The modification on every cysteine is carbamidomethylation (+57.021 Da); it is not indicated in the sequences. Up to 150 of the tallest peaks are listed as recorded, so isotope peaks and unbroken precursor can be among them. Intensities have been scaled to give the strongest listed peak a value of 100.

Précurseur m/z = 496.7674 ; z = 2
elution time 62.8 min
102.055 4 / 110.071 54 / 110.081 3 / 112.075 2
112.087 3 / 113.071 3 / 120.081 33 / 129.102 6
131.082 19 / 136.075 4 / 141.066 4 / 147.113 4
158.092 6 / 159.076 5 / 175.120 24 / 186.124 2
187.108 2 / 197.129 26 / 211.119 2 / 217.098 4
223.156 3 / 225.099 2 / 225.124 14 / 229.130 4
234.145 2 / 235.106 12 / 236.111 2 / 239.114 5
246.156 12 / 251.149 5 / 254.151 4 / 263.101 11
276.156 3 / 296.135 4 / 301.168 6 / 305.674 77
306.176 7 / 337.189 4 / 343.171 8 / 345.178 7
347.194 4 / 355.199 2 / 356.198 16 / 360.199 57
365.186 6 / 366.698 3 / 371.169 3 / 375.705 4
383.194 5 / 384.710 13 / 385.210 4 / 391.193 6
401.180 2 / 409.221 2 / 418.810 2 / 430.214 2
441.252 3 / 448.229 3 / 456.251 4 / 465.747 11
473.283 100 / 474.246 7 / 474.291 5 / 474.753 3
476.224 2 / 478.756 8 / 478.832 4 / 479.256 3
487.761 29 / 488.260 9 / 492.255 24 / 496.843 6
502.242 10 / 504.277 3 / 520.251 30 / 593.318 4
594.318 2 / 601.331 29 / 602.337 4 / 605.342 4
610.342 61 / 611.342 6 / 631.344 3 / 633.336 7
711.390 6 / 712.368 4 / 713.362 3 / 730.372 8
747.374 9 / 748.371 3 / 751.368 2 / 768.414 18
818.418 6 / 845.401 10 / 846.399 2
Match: (pyro)-QLGTHLNAR [0.99]
Monoisotopic mass: 991.5199 Da | Matched intensity: 74% | Bonds covered: 8 of 8 | Neutral mass: 991.520 Da
Fragment assignments: [(175.120, "y1"), (246.156, "y2"), (360.199, "y3"), (473.283, "y4"), (610.342, "y5"), (305.674, "y5²⁺"), (711.390, "y6"), (356.198, "y6²⁺"), (768.414, "y7"), (384.710, "y7²⁺"), (441.252, "y8²⁺"), (225.124, "b2"), (383.194, "b4"), (520.251, "b5"), (633.336, "b6"), (747.374, "b7"), (818.418, "b8"), (158.092, "y1-NH3"), (229.130, "y2-NH3"), (343.171, "y3-NH3"), (593.318, "y5-NH3"), (347.194, "y6-H2O²⁺"), (375.705, "y7-H2O²⁺"), (365.186, "b4-H2O"), (502.242, "b5-H2O"), (197.129, "a2"), (254.151, "a3"), (355.199, "a4"), (492.255, "a5"), (605.342, "a6"), (487.761, "parent-H2O²⁺"), (131.082, "internal GT-CO"), (141.066, "internal GT-H2O"), (159.076, "internal GT"), (211.119, "internal TH-CO"), (223.156, "internal HL-CO"), (239.114, "internal TH"), (251.149, "internal HL"), (296.135, "internal GTH"), (409.221, "internal LGTH"), (110.071, "Imm-H"), (112.087, "Imm-R-NH3"), (306.176, "y5²⁺ M+1"), (385.210, "y7²⁺ M+1"), (474.291, "y4 M+1"), (488.260, "parent-H2O²⁺ M+1"), (594.318, "y5-NH3 M+1"), (611.342, "y5 M+1"), (748.371, "b7 M+1")]

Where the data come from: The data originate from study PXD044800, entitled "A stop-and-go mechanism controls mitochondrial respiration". The sample was obtained from Saccharomyces cerevisiae. Sample conditions: material: mitochondria. Digest: trypsin. Instrument of acquisition: Orbitrap Exploris 480.